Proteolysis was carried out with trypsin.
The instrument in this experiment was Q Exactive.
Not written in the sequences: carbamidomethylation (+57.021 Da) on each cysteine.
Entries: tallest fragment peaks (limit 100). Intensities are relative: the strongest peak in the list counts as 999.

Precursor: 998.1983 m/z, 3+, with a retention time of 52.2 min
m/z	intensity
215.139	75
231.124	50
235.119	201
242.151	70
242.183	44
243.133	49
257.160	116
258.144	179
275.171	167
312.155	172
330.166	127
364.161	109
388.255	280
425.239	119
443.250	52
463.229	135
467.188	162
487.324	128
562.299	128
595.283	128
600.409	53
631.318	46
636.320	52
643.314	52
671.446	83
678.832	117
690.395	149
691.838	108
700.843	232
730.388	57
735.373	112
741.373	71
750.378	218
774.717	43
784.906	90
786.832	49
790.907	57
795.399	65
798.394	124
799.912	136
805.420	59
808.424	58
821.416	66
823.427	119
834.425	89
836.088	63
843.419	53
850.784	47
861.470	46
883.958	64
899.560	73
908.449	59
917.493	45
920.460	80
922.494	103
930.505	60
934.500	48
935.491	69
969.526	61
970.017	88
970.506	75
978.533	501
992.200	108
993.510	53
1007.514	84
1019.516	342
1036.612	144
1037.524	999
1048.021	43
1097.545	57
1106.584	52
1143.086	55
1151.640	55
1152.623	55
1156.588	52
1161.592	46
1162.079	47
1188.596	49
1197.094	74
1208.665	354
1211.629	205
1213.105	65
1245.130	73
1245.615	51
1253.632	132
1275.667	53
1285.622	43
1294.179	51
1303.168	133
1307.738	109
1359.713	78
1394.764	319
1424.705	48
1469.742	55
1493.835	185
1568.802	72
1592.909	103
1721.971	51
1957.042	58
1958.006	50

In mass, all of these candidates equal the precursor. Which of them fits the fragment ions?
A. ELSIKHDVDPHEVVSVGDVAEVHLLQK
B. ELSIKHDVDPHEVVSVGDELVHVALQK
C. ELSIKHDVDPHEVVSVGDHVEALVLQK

Which one? C, ELSIKHDVDPHEVVSVGDHVEALVLQK.

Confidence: confident
Matched peaks: 215.139 a2 | 235.119 int. PH | 242.151 int. LQ | 243.133 b2 | 257.160 y2-H2O | 258.144 y2-NH3 | 275.171 y2 | 312.155 b3-H2O | 330.166 b3 | 364.161 int. PHE | 388.255 y3 | 425.239 b4-H2O | 443.250 b4 | 463.229 int. PHEV | 467.188 int. HDVD | 487.324 y4 | 562.299 int. PHEVV | 600.409 y5 | 636.320 b11++ | 671.446 y6 | 690.395 b6-H2O | 691.838 b12-H2O++ | 700.843 b12++ | 741.373 b13-H2O++ | 750.378 b13++ | 790.907 b14-H2O++ | 799.912 b14++ | 805.420 b7-H2O | 823.427 b7 | 834.425 b15-H2O++ | 843.419 b15++ | 861.470 y16++ | 883.958 b16-H2O++ | 899.560 y8 | 917.493 y25+++ | 922.494 b8 | 969.526 y18-H2O++ | 970.017 y18-NH3++ | 978.533 y18++ | 992.200 prec-H2O+++ | 1019.516 b9-H2O | 1036.612 y9 | 1037.524 b9 | 1143.086 y21++ | 1151.640 y10 | 1197.094 b22++ | 1208.665 y11 | 1211.629 y22++ | 1245.130 b23-NH3++ | 1253.632 b23++ | 1275.667 y23++ | 1303.168 b24++ | 1307.738 y12 | 1359.713 b25++ | 1394.764 y13 | 1493.835 y14 | 1592.909 y15